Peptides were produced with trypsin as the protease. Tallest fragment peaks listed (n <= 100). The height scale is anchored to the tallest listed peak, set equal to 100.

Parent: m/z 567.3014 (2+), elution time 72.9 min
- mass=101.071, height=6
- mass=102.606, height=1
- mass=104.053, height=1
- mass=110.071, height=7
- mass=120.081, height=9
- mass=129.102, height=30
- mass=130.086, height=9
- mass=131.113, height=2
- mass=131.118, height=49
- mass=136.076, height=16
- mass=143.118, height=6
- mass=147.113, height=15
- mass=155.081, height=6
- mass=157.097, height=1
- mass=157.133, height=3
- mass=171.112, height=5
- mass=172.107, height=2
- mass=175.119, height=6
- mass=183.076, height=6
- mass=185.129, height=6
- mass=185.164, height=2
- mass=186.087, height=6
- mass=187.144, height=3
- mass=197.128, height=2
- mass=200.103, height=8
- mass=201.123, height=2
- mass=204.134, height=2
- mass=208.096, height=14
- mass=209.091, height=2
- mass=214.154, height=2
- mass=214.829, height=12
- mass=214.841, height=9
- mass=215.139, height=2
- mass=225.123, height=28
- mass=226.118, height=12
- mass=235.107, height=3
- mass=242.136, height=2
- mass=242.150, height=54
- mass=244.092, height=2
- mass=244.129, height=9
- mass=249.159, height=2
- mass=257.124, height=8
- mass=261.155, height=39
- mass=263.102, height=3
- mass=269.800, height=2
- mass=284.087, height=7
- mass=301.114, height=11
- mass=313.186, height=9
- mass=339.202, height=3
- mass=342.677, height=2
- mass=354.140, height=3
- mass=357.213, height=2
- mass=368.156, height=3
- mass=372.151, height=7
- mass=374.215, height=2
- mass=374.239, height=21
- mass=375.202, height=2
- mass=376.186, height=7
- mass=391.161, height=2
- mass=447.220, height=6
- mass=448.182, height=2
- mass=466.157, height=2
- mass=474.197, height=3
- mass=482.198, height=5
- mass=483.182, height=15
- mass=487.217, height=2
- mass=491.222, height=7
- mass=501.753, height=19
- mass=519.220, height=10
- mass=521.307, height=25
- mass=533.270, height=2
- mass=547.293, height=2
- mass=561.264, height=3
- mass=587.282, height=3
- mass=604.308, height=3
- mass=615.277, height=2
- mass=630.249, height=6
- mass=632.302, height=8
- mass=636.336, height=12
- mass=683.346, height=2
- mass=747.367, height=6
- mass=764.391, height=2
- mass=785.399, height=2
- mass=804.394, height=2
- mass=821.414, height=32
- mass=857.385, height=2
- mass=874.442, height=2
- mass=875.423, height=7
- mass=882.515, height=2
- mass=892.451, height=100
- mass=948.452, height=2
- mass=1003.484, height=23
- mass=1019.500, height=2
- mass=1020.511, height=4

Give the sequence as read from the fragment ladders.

With m/z 567.3014 and charge 2+, the precursor has a neutral mass of 1132.588 Da.

Series: y; read from: C-terminus; start: water plus a proton (19.018):
y1 147.113: +128.095 = K
y2 261.155: +114.042 = N
y3 374.239: +113.084 = L/I
y4 521.307: +147.068 = F
y5 636.336: +115.029 = D
y6 764.391: +128.055 = Q
y7 821.414: +57.023 = G
y8 892.451: +71.037 = A
y9 1020.511: +128.060 = Q
Gap between the last y ion and the whole peptide (MH+): 113.08 = L/I

b series from the N-terminal end, starting value H+ (1.007):
b2 242.150: +241.143 = tentatively L/I + Q, order unknown
b3 313.186: +71.036 = A

IQAGQDFLNK matches; calculated mass 1132.588 Da. These steps cannot tell L from I.

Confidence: very strong, 99%
Annotation:
m/z 101.071: Q immonium
m/z 120.081: F immonium
m/z 129.102: y1-H2O
m/z 130.086: y1-NH3
m/z 147.113: y1
m/z 172.107: int(QA-CO)
m/z 186.087: int(GQ)
m/z 200.103: int(QA)
m/z 214.154: a2
m/z 225.123: b2-NH3
m/z 235.107: int(DF-CO)
m/z 242.150: b2
m/z 244.092: int(QD)
m/z 244.129: y2-NH3
m/z 257.124: int(QAG)
m/z 261.155: y2
m/z 263.102: int(DF)
m/z 301.114: int(GQD)
m/z 313.186: b3
m/z 357.213: y3-NH3
m/z 372.151: int(AGQD)
m/z 374.239: y3
m/z 375.202: int(FLN)
m/z 376.186: int(DFL)
m/z 391.161: int(QDF)
m/z 448.182: int(GQDF)
m/z 501.753: y9-H2O++
m/z 521.307: y4
m/z 636.336: y5
m/z 747.367: y6-NH3
m/z 764.391: y6
m/z 804.394: y7-NH3
m/z 821.414: y7
m/z 874.442: y8-H2O
m/z 875.423: y8-NH3
m/z 892.451: y8
m/z 1003.484: y9-NH3
m/z 1020.511: y9